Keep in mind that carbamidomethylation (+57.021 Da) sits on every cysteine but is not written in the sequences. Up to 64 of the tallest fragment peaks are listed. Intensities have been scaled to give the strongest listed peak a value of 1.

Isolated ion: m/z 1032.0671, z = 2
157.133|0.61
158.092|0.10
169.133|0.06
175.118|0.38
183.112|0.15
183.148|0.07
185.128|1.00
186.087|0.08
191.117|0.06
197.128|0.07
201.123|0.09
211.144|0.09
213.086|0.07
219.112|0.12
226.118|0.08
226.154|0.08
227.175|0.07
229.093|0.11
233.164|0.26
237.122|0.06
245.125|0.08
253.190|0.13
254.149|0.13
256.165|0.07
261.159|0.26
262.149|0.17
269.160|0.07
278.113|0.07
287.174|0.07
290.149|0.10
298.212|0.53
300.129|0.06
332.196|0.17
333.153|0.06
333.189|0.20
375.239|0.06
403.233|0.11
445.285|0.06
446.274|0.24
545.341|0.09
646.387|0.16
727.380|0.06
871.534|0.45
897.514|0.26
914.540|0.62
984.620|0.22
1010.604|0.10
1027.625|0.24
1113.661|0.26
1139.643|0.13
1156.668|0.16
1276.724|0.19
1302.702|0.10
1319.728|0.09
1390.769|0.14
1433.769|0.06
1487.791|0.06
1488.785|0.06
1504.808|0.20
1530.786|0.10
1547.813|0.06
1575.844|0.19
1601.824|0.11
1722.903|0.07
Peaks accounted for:
ion	m/z
a2	157.133
y1-17	158.092
y1	175.118
internal TV-18	183.112
internal LP-28	183.148
b2	185.128
internal AN	186.087
internal FA-28	191.117
internal TV	201.123
internal LP	211.144
internal FA	219.112
internal IL	227.175
internal NN	229.093
internal LF-28	233.164
y2-17	245.125
internal LF	261.159
y2	262.149
internal PK(+43.01)	269.160
internal NY	278.113
b3	298.212
internal ANN	300.129
internal LFA	332.196
internal FAN	333.153
y3	333.189
y4	446.274
y5	545.341
y6	646.387
b7-17	727.380
y8-17	897.514
y8	914.540
y9-17	1010.604
y9	1027.625
y10-17	1139.643
y10	1156.668
y11-17	1302.702
y11	1319.728
y12	1433.769
y13-17	1530.786
y13	1547.813
y14-17	1601.824
Interpretation: AILFANNYELPK(+43.01)TVLASR (confidence 90%)
PTMs: carbamylation on K12; Chemical formula: C94H151N25O27; Error: -0.7 ppm; Intensity explained: 71%; Precursor neutral mass: 2062.120 Da; Stretches of unproven order: A1-I2, F4-A5, P11-K12

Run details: Proteins were cut into peptides with trypsin. Fragmentation method: HCD.